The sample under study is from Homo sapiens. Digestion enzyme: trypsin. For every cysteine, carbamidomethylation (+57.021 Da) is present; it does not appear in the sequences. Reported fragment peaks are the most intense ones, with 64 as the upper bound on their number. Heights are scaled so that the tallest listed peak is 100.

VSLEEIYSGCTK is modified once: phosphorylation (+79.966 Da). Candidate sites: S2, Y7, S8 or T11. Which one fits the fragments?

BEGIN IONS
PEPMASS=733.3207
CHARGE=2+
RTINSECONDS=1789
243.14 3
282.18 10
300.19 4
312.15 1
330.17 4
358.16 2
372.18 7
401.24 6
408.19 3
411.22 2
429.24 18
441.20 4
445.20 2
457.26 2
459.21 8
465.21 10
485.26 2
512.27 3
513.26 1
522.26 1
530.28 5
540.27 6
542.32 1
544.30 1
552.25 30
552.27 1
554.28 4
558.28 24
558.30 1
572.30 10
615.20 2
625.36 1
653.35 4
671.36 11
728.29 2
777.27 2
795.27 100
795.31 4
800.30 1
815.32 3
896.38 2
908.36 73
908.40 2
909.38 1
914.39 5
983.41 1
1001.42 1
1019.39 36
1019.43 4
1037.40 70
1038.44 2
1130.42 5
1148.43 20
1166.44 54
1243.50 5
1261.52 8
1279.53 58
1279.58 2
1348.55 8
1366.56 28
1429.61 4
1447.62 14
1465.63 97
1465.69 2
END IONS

The position is Y7, as in VSLEEIY(ph)SGCTK. The site that agrees with y5 at 552.25 and b7 at 914.39 is Y7 and not S8. Looking at y4 at 465.21, y5 at 552.25 and b7 at 914.39, the match is with Y7, not with T11. The fragment evidence, y6 at 795.27, y7 at 908.36 and y8 at 1037.40, agrees with Y7 but not with S2.

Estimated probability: 99%
Ion assignments:
y6: 795.27
p: 1465.63
y7: 908.36
y8: 1037.40
y10: 1279.53
y9: 1166.44
y8-H2O: 1019.39
y5: 552.25
y11: 1366.56
b5: 558.28
y9-H2O: 1148.43
b4: 429.24
b6: 671.36
b3-H2O: 282.18
y4: 465.21
y11-H2O: 1348.55
y10-H2O: 1261.52
int. SLEE: 459.21
int. LEE: 372.18
a4: 401.24
b5-H2O: 540.27
b7: 914.39
a5: 530.28
int. SLE: 330.17
b6-H2O: 653.35
b3: 300.19
y3: 408.19
int. LEEI: 485.26
b4-H2O: 411.22
b7-H2O: 896.38
y6-H2O: 777.27
int. EEIY(ph): 615.20
b8: 1001.42
b8-H2O: 983.41
int. SLE-H2O: 312.15